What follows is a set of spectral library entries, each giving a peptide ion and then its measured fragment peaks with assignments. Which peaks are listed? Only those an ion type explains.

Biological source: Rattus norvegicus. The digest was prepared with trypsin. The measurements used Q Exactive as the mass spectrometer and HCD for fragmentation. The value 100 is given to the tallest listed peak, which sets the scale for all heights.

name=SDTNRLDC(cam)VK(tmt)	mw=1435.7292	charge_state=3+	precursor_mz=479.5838
#m/z	I(rel)	annotation
112.087	1	imm R-17
133.043	13	imm C(cam)
175.071	23	a2
199.071	1	int(DT-18)
203.066	26	b2
216.098	2	int(TN)
217.082	2	int(DT)
230.170	21	tag ion
276.065	2	int(DC(cam))
359.249	4	y1-17
372.198	7	int(TNR)
376.275	100	y1
392.682	2	b7-18^2+
475.344	28	y2
487.225	1	int(DTNR)
499.261	4	int(NRLD)
501.783	1	y6-17^2+
510.297	4	y6^2+
556.246	2	b5-18
558.805	2	y7-17^2+
567.319	17	y7^2+
574.256	4	b5
608.836	3	y8-18^2+
609.332	5	y8-17^2+
617.842	58	y8^2+
635.374	22	y3
666.348	6	y9-18^2+
669.329	2	b6-18
675.355	10	y9^2+
750.401	12	y4
784.359	7	b7-18
802.368	17	b7
863.485	6	y5
962.394	2	b8
Estimated confidence: 99%